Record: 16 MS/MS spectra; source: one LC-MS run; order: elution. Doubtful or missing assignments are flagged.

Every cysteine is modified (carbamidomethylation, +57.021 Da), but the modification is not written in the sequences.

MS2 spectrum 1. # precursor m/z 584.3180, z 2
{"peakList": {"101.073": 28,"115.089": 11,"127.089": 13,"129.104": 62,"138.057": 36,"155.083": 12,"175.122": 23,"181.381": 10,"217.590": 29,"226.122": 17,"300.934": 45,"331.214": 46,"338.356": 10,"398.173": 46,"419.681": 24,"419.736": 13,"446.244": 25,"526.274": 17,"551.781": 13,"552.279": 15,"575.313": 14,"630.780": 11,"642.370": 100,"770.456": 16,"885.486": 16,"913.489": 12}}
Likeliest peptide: GPQDKPVN[Deamidated]GVR, very high
Bond coverage: 7 of 10
Peak identities: {"101.073": "immonium Q", "127.089": "a2", "155.083": "b2", "175.122": "y1", "331.214": "y3", "398.173": "b4", "446.244": "y4", "526.274": "b5", "575.313": "p-H2O^2", "642.370": "y6", "770.456": "y7", "885.486": "y8"}

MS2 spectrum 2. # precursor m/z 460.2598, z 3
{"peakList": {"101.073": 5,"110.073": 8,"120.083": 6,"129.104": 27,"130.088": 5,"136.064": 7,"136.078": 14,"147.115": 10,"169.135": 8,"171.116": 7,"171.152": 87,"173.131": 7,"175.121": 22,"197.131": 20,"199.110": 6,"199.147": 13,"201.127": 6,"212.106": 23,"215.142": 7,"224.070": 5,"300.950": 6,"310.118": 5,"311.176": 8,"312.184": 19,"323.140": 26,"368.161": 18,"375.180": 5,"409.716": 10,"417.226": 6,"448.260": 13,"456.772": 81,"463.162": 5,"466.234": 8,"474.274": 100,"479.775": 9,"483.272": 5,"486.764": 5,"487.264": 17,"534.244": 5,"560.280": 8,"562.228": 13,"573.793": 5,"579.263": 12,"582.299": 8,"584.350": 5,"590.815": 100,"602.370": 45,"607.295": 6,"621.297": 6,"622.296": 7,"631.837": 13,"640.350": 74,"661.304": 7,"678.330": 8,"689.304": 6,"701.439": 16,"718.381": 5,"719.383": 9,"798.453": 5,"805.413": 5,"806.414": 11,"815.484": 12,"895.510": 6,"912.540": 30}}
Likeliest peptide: VVN[Ammonia-loss]GNPNVKPTTR, very low; alternatively VVNGN[Ammonia-loss]PNVKPTTR, very low
The site of the modification is ambiguous.
Peak identities (best match): {"171.116": "PT-CO internal", "171.152": "a2", "175.121": "y1", "199.110": "PT internal", "199.147": "b2", "212.106": "NP internal", "311.176": "PNV internal", "368.161": "VN[Ammonia-loss]GN internal", "448.260": "y8-NH3^2", "456.772": "y8^2", "474.274": "y4", "582.299": "y11-NH3^2", "590.815": "y11^2", "602.370": "y5", "631.837": "y12-NH3^2", "640.350": "y12^2", "661.304": "b7-NH3", "678.330": "b7", "701.439": "y6", "798.453": "y7-NH3", "815.484": "y7", "895.510": "y8-NH3", "912.540": "y8"}

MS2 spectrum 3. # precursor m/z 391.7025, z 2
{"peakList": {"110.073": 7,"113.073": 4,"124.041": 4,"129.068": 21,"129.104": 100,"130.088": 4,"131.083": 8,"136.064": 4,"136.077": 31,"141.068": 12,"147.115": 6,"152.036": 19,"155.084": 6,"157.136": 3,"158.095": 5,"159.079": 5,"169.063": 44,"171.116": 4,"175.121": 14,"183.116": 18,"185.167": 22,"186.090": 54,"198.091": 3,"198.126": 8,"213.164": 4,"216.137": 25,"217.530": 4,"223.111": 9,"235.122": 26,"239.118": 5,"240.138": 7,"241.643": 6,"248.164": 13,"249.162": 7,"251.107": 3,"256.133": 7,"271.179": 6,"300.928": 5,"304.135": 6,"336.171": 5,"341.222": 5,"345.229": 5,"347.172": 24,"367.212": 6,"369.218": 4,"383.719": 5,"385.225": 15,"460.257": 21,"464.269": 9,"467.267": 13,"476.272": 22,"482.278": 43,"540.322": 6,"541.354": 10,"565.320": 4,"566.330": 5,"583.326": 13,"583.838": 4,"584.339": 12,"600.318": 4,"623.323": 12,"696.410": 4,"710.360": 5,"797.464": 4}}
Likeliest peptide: ASYLGDR with an M+1 precursor, very high
Bond coverage: 5 of 6
Peak identities: {"131.083": "a2", "136.077": "immonium Y", "141.068": "b2-H2O", "158.095": "y1-NH3", "159.079": "b2", "175.121": "y1", "304.135": "b3-H2O", "347.172": "y3", "460.257": "y4", "623.323": "y5", "710.360": "y6"}

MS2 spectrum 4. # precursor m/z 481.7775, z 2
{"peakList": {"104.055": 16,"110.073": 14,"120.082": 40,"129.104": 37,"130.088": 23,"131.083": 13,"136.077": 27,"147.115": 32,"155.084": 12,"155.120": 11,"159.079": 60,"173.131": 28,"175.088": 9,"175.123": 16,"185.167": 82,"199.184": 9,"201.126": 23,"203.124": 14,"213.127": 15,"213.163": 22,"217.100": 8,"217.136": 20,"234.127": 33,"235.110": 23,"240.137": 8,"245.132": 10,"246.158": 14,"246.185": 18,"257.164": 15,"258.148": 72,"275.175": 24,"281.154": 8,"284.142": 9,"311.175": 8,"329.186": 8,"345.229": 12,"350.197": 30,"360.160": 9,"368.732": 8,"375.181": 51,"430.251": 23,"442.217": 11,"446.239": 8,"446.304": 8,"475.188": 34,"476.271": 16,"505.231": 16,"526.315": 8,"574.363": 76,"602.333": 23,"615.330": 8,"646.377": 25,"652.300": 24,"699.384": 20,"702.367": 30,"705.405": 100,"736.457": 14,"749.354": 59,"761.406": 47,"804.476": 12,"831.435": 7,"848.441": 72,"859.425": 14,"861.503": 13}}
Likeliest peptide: TGVMGASIVK, very high
Bond coverage: 7 of 9 | Specificity: one end was not made by the enzyme
Peak identities: {"104.055": "immonium M", "129.104": "y1-H2O", "130.088": "y1-NH3", "131.083": "a2", "147.115": "y1", "159.079": "b2", "240.137": "b3-H2O", "246.185": "y2", "258.148": "b3", "329.186": "GASI internal", "446.304": "y4", "574.363": "y6", "705.405": "y7", "804.476": "y8", "861.503": "y9"}

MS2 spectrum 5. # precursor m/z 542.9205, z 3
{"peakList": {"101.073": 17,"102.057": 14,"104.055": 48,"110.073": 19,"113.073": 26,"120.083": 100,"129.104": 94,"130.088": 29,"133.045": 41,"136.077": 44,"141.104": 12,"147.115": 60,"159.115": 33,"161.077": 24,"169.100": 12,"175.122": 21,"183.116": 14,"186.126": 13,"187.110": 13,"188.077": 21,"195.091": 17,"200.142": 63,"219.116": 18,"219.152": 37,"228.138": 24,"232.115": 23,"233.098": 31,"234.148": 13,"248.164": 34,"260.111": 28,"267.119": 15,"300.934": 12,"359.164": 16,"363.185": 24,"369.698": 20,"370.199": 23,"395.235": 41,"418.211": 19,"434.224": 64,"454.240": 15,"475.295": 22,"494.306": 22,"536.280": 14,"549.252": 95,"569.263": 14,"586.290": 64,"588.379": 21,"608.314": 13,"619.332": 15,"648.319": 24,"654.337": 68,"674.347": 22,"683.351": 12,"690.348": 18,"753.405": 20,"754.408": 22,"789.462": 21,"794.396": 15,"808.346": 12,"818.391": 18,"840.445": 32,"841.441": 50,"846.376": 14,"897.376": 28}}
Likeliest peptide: FVGHTFECVDAGMR with an M+1 precursor, high
Bond coverage: 6 of 13
Peak identities: {"102.057": "immonium E", "104.055": "immonium M", "110.073": "immonium H", "120.083": "immonium F", "133.045": "immonium C(cam)", "175.122": "y1", "219.152": "a2", "260.111": "AGM internal", "363.185": "y3", "434.224": "y4", "549.252": "y5", "648.319": "y6", "808.346": "y7", "818.391": "b7"}

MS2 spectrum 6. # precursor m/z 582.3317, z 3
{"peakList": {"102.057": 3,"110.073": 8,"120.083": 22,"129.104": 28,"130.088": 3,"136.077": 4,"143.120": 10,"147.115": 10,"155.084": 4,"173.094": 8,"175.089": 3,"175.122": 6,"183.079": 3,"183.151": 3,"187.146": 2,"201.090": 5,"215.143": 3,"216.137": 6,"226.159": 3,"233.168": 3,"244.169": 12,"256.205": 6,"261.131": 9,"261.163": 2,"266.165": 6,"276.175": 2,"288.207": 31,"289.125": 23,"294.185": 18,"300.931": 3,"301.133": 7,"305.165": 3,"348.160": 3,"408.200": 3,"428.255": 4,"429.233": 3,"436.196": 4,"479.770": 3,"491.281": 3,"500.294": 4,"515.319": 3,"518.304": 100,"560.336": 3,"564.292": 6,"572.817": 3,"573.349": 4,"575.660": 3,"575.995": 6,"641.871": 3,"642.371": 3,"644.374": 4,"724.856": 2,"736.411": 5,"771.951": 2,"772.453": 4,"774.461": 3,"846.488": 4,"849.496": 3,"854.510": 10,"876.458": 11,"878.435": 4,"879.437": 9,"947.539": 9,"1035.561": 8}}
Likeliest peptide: EAFLYHKPIEGLTPK with an M+2 precursor, very high
Bond coverage: 8 of 14
Peak identities: {"102.057": "a1", "110.073": "immonium H", "120.083": "immonium F", "129.104": "y1-H2O", "130.088": "y1-NH3", "136.077": "immonium Y", "147.115": "y1", "173.094": "a2", "183.079": "b2-H2O", "201.090": "b2", "226.159": "y2-H2O", "244.169": "y2", "348.160": "b3", "429.233": "YHK internal", "560.336": "y10^2", "575.660": "p-H2O^3", "575.995": "p-H2O^3 iso1", "641.871": "y11^2", "642.371": "y11^2 iso1", "644.374": "y6", "771.951": "y13^2", "772.453": "y13^2 iso1", "854.510": "y8"}

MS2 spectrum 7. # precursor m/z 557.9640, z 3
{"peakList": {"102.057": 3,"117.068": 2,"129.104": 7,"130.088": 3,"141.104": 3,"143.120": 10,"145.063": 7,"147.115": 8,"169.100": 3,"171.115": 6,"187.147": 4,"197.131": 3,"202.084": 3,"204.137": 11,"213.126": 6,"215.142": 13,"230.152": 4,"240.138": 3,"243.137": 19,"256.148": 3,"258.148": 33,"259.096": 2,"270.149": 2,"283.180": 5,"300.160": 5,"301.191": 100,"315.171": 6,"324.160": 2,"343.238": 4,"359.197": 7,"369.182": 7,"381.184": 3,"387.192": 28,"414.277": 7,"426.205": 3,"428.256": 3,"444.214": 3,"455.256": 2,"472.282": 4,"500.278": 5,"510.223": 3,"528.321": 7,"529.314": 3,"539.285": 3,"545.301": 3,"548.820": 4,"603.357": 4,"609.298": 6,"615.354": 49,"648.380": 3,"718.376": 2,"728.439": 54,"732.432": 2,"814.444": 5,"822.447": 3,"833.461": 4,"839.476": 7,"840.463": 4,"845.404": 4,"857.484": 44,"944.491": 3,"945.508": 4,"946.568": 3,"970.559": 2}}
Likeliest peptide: EEIPHSVAVVVESM[Oxidation]K with an M+2 precursor, low
Peak identities: {"102.057": "a1", "129.104": "y1-H2O", "130.088": "y1-NH3", "147.115": "y1", "230.152": "y2-CH4SO", "259.096": "b2", "381.184": "y3", "510.223": "y4", "545.301": "y5-CH4SO", "609.298": "y5", "944.491": "b9-H2O"}

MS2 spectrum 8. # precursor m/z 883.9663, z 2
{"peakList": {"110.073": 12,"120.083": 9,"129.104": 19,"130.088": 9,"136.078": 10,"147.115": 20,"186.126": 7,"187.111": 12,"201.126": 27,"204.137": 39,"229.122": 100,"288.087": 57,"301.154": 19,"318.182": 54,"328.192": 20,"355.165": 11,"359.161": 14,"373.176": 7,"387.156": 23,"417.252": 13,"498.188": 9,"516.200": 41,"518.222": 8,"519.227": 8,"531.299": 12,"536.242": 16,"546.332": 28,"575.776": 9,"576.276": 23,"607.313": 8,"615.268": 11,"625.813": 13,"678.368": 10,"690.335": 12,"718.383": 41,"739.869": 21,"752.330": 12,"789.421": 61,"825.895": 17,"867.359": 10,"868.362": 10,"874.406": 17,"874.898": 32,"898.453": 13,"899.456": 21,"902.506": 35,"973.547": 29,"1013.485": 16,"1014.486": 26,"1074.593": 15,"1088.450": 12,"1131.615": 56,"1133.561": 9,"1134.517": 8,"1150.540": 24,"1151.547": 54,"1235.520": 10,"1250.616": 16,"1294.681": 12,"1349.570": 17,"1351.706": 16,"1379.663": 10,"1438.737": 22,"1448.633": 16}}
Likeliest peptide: VEVSGYGTAIAGDTGGAIK with an M+1 precursor, very high
Bond coverage: 12 of 18
Peak identities: {"129.104": "y1-H2O", "130.088": "y1-NH3", "136.078": "immonium Y", "147.115": "y1", "201.126": "a2", "229.122": "b2", "328.192": "b3", "373.176": "EVSG internal", "546.332": "y6", "718.383": "y8", "789.421": "y9", "902.506": "y10", "973.547": "y11", "1074.593": "y12", "1131.615": "y13", "1294.681": "y14", "1351.706": "y15", "1438.737": "y16"}

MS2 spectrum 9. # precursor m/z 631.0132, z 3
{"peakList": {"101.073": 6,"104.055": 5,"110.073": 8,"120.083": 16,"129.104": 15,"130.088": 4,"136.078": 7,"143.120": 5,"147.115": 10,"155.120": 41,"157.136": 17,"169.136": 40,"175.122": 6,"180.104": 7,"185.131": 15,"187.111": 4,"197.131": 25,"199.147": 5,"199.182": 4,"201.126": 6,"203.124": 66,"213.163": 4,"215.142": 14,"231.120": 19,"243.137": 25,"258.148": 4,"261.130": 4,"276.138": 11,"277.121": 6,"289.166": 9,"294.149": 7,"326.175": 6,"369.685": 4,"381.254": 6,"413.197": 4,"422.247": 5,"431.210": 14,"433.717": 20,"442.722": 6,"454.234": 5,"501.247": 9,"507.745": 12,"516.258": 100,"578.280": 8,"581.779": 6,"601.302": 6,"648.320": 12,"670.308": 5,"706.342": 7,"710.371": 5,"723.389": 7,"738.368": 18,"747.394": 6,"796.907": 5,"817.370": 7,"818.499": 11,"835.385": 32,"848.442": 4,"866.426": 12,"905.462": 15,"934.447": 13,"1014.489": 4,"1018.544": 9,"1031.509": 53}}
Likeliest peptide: LALM[Oxidation]TFNQHPSIVFQK with an M+1 precursor, moderate
Peak identities: {"101.073": "immonium Q", "104.055": "immonium M", "110.073": "immonium H", "120.083": "immonium F", "129.104": "y1-H2O", "130.088": "y1-NH3", "147.115": "y1", "157.136": "a2", "185.131": "b2", "258.148": "y2-NH3", "381.254": "b4-CH4SO", "422.247": "y3", "723.389": "y12^2", "796.907": "y13^2"}

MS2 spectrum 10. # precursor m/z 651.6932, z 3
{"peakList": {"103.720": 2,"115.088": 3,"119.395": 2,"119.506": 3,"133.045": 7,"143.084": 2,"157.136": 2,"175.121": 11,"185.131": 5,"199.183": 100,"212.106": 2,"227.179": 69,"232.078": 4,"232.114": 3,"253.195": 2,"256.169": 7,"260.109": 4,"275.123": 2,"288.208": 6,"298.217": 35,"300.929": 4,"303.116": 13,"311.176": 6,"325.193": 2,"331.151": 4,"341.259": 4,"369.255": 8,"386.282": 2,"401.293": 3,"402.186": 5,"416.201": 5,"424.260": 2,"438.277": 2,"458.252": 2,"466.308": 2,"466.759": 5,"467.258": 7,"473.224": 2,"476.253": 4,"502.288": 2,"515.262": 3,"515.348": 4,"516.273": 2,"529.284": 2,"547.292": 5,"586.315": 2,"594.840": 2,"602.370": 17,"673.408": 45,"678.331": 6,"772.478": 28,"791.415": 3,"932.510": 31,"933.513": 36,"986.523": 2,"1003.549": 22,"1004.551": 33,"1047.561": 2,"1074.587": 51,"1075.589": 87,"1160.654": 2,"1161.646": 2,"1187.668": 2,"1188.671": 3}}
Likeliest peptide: EAVIHTEGPLLIMAGAGSGK with an M+2 precursor, moderate
Peak identities: {"476.253": "y6", "529.284": "y7-H2O", "547.292": "y7", "678.331": "y8", "791.415": "y9", "1047.561": "b10", "1160.654": "b11"}

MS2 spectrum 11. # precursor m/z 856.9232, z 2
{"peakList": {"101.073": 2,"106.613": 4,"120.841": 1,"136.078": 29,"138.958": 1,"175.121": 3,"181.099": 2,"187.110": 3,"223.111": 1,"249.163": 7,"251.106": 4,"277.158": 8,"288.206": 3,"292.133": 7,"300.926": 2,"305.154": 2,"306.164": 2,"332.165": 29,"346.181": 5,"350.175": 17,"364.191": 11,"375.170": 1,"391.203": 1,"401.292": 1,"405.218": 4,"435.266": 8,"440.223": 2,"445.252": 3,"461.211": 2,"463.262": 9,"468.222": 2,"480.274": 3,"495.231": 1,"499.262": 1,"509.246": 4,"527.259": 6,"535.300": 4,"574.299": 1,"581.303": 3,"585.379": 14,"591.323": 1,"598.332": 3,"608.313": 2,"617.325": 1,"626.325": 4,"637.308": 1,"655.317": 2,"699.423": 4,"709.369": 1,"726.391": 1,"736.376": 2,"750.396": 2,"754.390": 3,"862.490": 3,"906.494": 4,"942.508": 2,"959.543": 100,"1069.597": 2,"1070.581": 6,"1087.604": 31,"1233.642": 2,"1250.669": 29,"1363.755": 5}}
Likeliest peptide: WFEDEVGVSNGAFVR with an M+1 precursor, very low
Peak identities: {"175.121": "y1", "306.164": "a2", "750.396": "y7", "906.494": "y9"}

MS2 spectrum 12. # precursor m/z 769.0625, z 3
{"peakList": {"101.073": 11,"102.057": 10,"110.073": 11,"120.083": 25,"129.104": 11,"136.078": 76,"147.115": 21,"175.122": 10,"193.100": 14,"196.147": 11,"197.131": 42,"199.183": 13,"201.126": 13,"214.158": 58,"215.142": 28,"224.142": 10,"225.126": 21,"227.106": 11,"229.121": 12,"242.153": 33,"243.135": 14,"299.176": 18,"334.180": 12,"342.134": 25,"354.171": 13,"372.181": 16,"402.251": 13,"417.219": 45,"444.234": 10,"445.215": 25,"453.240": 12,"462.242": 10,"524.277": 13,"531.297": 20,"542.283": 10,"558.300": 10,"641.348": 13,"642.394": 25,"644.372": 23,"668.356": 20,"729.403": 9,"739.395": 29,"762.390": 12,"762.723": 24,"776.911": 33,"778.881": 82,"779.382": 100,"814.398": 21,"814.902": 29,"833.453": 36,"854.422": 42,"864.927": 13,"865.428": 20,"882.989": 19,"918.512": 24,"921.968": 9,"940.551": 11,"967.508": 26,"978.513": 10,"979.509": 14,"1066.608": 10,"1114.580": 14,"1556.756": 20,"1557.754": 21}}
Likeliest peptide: QLGYITAPEDTFIDAHELNR with an M+2 precursor, very high
Bond coverage: 14 of 19
Peak identities: {"101.073": "a1", "102.057": "immonium E", "110.073": "immonium H", "120.083": "immonium F", "136.078": "immonium Y", "175.122": "y1", "197.131": "IT-H2O internal", "201.126": "ID-CO internal", "214.158": "a2", "215.142": "IT internal", "224.142": "b2-H2O", "225.126": "b2-NH3", "227.106": "PE internal", "229.121": "ID internal", "242.153": "b2", "243.135": "EL internal", "299.176": "b3", "334.180": "LGY internal", "342.134": "PED internal", "402.251": "y3", "444.234": "b4-H2O", "445.215": "b4-NH3", "462.242": "b4", "531.297": "y4", "558.300": "b5-NH3", "668.356": "y5", "729.403": "b7-H2O", "739.395": "y6", "762.390": "p-H2O^3", "762.723": "p-NH3^3", "778.881": "y13^2", "779.382": "y13^2 iso1", "814.398": "y14^2", "814.902": "y14^2 iso1", "854.422": "y7", "864.927": "y15^2", "865.428": "y15^2 iso1", "967.508": "y8", "1114.580": "y9", "1556.756": "y13", "1557.754": "y13 iso1"}

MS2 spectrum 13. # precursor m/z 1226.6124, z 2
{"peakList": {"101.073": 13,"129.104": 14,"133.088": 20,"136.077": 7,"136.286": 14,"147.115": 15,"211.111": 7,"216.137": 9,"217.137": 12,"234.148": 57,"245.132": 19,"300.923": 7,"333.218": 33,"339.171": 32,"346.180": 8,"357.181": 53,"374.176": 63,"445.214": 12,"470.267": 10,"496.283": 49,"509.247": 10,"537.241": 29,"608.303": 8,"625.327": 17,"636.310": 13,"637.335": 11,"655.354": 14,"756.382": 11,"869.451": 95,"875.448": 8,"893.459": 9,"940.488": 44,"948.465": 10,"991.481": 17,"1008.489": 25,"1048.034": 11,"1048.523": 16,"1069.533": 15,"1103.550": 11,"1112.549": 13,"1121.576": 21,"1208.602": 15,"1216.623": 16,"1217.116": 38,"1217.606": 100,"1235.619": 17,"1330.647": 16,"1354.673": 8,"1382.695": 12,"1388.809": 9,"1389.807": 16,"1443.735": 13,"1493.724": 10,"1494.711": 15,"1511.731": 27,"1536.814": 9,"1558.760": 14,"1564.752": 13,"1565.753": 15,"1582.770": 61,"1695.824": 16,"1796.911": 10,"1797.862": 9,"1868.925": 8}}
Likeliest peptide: EVQINATHDLNFEAPFEYVSK with an M+1 precursor, very high
Bond coverage: 16 of 20
Peak identities: {"101.073": "immonium Q", "129.104": "y1-H2O", "136.077": "immonium Y", "147.115": "y1", "211.111": "b2-H2O", "216.137": "y2-H2O", "217.137": "PF-CO internal", "234.148": "y2", "245.132": "PF internal", "333.218": "y3", "339.171": "b3-H2O", "357.181": "b3", "374.176": "PFE internal", "445.214": "FEAP internal", "470.267": "b4", "496.283": "y4", "537.241": "PFEY internal", "608.303": "y5-NH3", "625.327": "y5", "636.310": "PFEYV internal", "637.335": "b6-H2O", "655.354": "b6", "869.451": "y7", "875.448": "b8-H2O", "893.459": "b8", "940.488": "y8", "991.481": "y17^2", "1008.489": "b9", "1069.533": "y9", "1121.576": "b10", "1217.116": "p-H2O^2", "1217.606": "b11-H2O", "1235.619": "b11", "1330.647": "y11", "1382.695": "b12", "1443.735": "y12", "1493.724": "b13-H2O", "1494.711": "b13-NH3", "1511.731": "b13", "1558.760": "y13", "1564.752": "b14-H2O", "1565.753": "b14-NH3", "1582.770": "b14", "1695.824": "y14"}

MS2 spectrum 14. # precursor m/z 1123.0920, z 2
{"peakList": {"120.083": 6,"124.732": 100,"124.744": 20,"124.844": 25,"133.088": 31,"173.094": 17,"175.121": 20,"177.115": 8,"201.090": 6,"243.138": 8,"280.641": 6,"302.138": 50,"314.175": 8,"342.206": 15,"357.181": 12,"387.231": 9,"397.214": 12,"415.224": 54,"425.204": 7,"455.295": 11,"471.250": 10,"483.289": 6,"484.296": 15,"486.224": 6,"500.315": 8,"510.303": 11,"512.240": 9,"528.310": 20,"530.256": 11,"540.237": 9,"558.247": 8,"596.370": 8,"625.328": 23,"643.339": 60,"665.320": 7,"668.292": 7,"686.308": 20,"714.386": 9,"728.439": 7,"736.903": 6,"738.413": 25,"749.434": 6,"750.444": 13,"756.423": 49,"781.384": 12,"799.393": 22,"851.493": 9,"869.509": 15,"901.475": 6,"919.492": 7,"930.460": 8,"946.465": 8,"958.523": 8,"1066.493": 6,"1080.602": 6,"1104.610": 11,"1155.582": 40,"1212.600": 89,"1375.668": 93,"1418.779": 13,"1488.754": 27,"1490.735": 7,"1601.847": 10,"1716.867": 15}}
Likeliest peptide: TAELIDLIYGPQSETESHLK with an M+1 precursor, very high
Bond coverage: 12 of 19
Peak identities: {"173.094": "b2", "201.090": "AE internal", "243.138": "EL internal", "302.138": "b3", "314.175": "AEL internal", "342.206": "LID internal", "387.231": "a4", "397.214": "b4-H2O", "415.224": "b4", "455.295": "LIDL internal", "471.250": "ELID internal", "484.296": "y4", "500.315": "a5", "510.303": "b5-H2O", "528.310": "b5", "625.328": "b6-H2O", "643.339": "b6", "714.386": "y6", "738.413": "b7-H2O", "756.423": "b7", "851.493": "b8-H2O", "869.509": "b8", "930.460": "y8", "1155.582": "y10", "1212.600": "y11", "1375.668": "y12", "1488.754": "y13", "1601.847": "y14", "1716.867": "y15"}

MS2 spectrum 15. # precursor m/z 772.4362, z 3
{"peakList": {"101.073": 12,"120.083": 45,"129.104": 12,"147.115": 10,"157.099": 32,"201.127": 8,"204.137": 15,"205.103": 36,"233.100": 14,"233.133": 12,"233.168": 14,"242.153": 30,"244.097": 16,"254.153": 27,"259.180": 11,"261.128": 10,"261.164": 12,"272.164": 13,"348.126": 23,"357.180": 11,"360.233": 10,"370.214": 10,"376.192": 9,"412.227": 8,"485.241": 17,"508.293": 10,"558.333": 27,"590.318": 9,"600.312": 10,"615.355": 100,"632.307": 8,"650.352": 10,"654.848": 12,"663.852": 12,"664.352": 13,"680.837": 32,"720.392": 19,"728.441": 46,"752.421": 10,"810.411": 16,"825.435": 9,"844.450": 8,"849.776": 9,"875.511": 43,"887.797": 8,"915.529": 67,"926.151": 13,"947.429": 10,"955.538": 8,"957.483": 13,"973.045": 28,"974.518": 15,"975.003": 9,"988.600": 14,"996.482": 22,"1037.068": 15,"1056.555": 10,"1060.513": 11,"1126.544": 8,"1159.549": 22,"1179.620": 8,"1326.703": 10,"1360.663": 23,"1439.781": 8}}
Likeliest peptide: AGLQDPSRPLGSFLFLGPTGVGK with an M+1 precursor, very high
Bond coverage: 13 of 22
Peak identities: {"101.073": "a2", "120.083": "immonium F", "129.104": "y1-H2O", "147.115": "y1", "157.099": "GV internal", "204.137": "y2", "233.168": "FL-CO internal", "242.153": "b3", "244.097": "QD internal", "261.164": "FL internal", "357.180": "LQD internal", "360.233": "y4", "370.214": "b4", "412.227": "PTGVG internal", "485.241": "b5", "558.333": "y6", "590.318": "b12^2", "615.355": "y7", "654.848": "b13-H2O^2", "663.852": "b13^2", "664.352": "b13^2 iso1", "720.392": "b14^2", "728.441": "y8", "825.435": "b8", "875.511": "y9", "915.529": "y18^2", "973.045": "y19^2", "988.600": "y10", "1037.068": "y20^2", "1179.620": "b12", "1326.703": "b13", "1439.781": "b14"}

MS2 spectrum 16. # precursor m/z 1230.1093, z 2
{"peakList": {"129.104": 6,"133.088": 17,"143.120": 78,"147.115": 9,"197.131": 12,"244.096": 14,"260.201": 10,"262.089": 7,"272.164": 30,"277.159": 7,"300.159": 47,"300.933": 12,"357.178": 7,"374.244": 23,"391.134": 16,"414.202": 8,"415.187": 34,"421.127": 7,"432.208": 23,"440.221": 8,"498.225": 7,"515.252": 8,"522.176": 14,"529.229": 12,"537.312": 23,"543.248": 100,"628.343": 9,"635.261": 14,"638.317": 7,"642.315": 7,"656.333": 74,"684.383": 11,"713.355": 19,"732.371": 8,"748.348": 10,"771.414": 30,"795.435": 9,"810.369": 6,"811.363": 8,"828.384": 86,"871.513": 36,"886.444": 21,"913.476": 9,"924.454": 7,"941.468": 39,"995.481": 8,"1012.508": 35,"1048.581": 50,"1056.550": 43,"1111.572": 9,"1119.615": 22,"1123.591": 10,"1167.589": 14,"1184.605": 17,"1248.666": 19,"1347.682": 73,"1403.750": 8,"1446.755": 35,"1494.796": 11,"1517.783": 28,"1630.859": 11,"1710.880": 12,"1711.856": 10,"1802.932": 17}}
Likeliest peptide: TCEMLLSEFVEAPGVTYVDGLK with an M+1 precursor, high
Bond coverage: 12 of 21
Peak identities: {"129.104": "y1-H2O", "147.115": "y1", "260.201": "y2", "262.089": "b2", "391.134": "b3", "522.176": "b4", "635.261": "b5", "748.348": "b6", "795.435": "y7", "1048.581": "y10", "1119.615": "y11", "1248.666": "y12", "1494.796": "y14", "1710.880": "y16"}

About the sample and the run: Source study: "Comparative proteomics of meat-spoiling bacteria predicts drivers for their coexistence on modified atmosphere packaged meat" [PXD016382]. Sample conditions: material: bacterial cells; medium: meat simulation medium; time: exponential growth phase. Digested with trypsin. For these measurements the instrument was Q Exactive HF-X and fragmentation was done by HCD.